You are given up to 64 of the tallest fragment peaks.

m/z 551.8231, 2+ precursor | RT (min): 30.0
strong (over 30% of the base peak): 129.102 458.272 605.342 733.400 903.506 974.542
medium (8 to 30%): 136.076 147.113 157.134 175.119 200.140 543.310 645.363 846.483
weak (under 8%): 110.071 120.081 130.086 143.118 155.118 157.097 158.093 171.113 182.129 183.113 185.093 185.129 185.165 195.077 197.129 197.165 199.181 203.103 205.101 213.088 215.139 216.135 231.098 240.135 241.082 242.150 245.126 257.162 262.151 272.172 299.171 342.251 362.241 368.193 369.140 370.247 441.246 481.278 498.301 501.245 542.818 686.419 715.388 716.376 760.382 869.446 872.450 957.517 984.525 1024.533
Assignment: KAGLQFPVSR [confident]
Mods: none | Calculated mass: 1101.6295 Da | Mass error: +2.0 ppm | Explained intensity: 63% | Specificity: one end was not made by the enzyme | Residues the ladder does not order: P7-V8
What each peak is: 974.54 is y9, 903.51 is y8, 733.40 is y6, 605.34 is y5, 458.27 is y4, 175.12 is y1, 543.31 is precursor-NH3++, 846.48 is y7, 200.14 is b2, 342.25 is a4, 441.25 is y4-NH3, 120.08 is imm. F, 716.38 is y6-NH3, 183.11 is b2-NH3, 542.82 is precursor-H2O++, 240.14 is b3-NH3, 182.13 is b2-H2O, 715.39 is y6-H2O, 370.25 is b4, 143.12 is int. GL-CO, 242.15 is int. LQ, 245.13 is y2-NH3, 262.15 is y2, 171.11 is int. GL, 481.28 is b5-NH3, 498.30 is b5, 257.16 is b3, 158.09 is y1-NH3, 197.13 is int. PV, 299.17 is int. GLQ, 957.52 is y9-NH3

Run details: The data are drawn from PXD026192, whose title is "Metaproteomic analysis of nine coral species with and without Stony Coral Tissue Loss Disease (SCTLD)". Experimental condition: organism: Meandrina meandrites; material: coral nubbin (tissue with skeleton). The enzyme used for digestion was trypsin. These spectra were measured on Orbitrap Fusion Lumos.